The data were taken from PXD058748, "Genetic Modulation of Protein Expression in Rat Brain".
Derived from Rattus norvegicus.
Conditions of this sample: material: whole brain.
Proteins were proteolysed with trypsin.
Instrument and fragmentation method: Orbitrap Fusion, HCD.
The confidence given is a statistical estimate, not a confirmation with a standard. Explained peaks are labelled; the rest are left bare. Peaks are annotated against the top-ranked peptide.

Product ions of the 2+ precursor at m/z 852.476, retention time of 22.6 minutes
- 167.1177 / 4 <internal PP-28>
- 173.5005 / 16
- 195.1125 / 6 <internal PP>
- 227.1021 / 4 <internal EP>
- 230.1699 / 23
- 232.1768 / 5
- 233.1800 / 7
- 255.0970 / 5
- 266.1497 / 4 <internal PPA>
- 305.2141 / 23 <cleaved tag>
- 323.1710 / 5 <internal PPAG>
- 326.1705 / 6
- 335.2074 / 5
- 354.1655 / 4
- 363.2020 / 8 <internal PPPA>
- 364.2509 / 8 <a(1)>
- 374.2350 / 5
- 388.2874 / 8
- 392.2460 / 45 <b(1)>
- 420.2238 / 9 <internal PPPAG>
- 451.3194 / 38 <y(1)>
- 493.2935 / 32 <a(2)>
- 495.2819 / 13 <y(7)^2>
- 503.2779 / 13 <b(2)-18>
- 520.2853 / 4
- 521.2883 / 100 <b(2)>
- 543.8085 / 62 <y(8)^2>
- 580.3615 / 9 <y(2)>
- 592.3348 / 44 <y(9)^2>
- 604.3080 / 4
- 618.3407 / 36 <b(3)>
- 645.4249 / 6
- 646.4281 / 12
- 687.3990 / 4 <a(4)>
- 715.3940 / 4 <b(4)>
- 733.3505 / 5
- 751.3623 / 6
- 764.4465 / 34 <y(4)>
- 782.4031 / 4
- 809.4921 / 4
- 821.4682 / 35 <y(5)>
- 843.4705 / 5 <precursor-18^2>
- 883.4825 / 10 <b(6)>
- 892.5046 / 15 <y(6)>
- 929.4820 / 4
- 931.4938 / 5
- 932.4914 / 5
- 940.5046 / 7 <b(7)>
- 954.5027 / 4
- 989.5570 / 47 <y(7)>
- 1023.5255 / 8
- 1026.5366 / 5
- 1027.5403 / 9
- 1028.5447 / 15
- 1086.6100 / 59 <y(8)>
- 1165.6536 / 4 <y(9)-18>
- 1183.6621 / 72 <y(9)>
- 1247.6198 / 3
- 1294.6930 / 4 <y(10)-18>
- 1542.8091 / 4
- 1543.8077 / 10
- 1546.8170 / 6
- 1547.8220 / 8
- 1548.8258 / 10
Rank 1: [TMTpro]-SEPPPAGPSEK[TMTpro] - 99%
Modifications: a TMTpro tag on the N-terminus and a TMTpro tag on K11 | Calculated mass: 1702.9387 Da | Bond coverage: 9 of 10 | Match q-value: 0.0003 | Protein match: SH3 and multiple ankyrin repeat domains protein 1 (Shank1, Q9WV48) | Protein positions: 1147-1157 | Species: Rattus norvegicus | Neutral mass: 1702.937 Da | Residues whose order the peaks leave open: P8-S9